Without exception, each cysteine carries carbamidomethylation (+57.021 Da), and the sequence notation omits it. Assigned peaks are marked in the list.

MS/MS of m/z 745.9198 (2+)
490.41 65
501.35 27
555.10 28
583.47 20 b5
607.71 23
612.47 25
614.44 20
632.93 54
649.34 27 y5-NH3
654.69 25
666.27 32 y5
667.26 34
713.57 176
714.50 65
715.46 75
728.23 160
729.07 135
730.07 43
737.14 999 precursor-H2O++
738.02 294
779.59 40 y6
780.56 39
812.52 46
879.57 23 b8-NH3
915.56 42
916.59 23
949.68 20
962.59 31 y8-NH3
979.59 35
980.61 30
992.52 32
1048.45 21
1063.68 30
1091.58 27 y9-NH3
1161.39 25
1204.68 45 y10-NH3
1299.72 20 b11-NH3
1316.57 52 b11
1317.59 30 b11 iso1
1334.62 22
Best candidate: (+42.01)-VKLEAEIATYRR
Certainty: high
Alternative assignments: nothing close
Chemical formula: C66H111N19O20
Calculated mass: 1489.8253 Da
Mass error: -0.2 ppm
Share of listed intensity explained: 45%
Measured neutral mass: 1489.825 Da
Stretches of unproven order: V1-A5, A8-R11

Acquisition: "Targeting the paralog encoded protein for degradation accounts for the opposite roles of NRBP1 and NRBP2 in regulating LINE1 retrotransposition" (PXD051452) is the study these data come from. The sample was sourced from Homo sapiens. Cleaved with trypsin. MS2 resolution: low (0.5 m/z tolerance).